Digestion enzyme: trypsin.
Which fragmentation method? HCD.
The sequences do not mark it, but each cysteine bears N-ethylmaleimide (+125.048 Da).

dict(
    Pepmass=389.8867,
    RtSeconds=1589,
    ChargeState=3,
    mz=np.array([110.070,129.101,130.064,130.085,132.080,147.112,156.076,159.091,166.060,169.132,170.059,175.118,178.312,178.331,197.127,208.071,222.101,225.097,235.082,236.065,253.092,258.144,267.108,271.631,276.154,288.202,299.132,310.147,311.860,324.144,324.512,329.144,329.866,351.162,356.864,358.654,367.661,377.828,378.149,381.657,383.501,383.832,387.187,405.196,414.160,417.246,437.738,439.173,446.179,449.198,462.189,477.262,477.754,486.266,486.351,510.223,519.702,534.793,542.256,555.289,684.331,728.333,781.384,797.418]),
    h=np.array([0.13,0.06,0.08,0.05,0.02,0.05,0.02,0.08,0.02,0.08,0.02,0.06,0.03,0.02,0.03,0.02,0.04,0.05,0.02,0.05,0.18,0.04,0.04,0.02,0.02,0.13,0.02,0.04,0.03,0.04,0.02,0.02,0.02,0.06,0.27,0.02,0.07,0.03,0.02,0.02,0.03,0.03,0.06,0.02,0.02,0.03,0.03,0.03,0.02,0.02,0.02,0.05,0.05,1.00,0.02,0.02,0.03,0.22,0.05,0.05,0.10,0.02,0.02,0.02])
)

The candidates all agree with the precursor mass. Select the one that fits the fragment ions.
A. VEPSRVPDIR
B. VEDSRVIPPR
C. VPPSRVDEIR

VPPSRVDEIR, choice C. The counts of b and y ions that match are 3 for A, 2 for B and 7 for C.

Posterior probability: 99%
What each peak is: 486.266 (y8^2) | 356.864 (y9^3) | 534.793 (y9^2) | 288.202 (y2) | 684.331 (internal PSRVDE) | 169.132 (a2) | 175.118 (y1) | 477.262 (y8-H2O^2) | 555.289 (internal PSRVD) | 477.754 (y8-NH3^2) | 417.246 (y3) | 197.127 (b2) | 437.738 (y7^2) | 324.512 (y8^3)
Likely interfering peptide: DHWWHEEK, charge 3, m/z 389.50; its peaks: 147.112 (y1) | 253.092 (b2) | 276.154 (y2) | 405.196 (y3) | 439.173 (b3) | 542.256 (y4) | 728.333 (y5)